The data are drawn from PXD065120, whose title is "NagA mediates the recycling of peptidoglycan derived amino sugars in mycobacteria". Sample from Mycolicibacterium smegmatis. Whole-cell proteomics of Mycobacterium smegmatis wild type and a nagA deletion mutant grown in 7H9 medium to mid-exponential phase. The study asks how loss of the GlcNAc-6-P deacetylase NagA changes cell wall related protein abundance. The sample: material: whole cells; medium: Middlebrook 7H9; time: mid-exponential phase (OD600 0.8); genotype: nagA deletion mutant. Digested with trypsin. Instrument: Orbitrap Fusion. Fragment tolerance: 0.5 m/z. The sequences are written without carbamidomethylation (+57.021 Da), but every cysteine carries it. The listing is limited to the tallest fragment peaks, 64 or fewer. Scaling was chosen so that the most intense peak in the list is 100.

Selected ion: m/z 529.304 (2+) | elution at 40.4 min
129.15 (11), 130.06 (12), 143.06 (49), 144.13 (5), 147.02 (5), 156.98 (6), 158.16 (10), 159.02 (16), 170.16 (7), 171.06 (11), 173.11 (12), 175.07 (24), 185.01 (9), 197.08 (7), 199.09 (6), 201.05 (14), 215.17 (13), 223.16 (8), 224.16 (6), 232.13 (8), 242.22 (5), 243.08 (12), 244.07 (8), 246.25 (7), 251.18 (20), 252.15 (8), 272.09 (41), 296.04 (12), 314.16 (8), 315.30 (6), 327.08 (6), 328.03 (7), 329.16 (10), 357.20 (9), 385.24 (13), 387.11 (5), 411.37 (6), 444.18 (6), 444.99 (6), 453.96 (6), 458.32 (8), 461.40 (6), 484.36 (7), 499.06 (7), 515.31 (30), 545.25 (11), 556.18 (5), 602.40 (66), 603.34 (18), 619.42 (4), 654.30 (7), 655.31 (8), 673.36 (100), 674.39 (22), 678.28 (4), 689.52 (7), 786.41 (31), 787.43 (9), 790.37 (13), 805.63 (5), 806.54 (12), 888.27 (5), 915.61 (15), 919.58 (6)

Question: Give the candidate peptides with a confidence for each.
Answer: AAELASGLVAR, 0.99

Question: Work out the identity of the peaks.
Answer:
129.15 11 ?
130.06 12 ?
143.06 49 b2
144.13 5 ?
147.02 5 ?
156.98 6 ?
158.16 10 y1-NH3
159.02 16 ?
170.16 7 ?
171.06 11 ?
173.11 12 ?
175.07 24 y1
185.01 9 ?
197.08 7 ?
199.09 6 ?
201.05 14 ?
215.17 13 ?
223.16 8 ?
224.16 6 ?
232.13 8 ?
242.22 5 ?
243.08 12 ?
244.07 8 ?
246.25 7 y2
251.18 20 ?
252.15 8 ?
272.09 41 b3
296.04 12 ?
314.16 8 ?
315.30 6 ?
327.08 6 ?
328.03 7 ?
329.16 10 ?
357.20 9 a4
385.24 13 b4
387.11 5 ?
411.37 6 ?
444.18 6 ?
444.99 6 ?
453.96 6 ?
458.32 8 y4
461.40 6 ?
484.36 7 ?
499.06 7 ?
515.31 30 y5
545.25 11 ?
556.18 5 ?
602.40 66 y6
603.34 18 y6 iso1
619.42 4 ?
654.30 7 ?
655.31 8 y7-H2O
673.36 100 y7
674.39 22 y7 iso1
678.28 4 ?
689.52 7 ?
786.41 31 y8
787.43 9 y8 iso1
790.37 13 ?
805.63 5 ?
806.54 12 ?
888.27 5 ?
915.61 15 y9
919.58 6 ?

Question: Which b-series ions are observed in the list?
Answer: b2, b3 and b4.

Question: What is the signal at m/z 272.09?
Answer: At m/z 272.09: b3, corresponding to the first 3 residues (AAE), charge 1+.

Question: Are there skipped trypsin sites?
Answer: No missed sites.

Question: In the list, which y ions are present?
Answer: y1, y2, y4, y5, y6, y7, y8 and y9.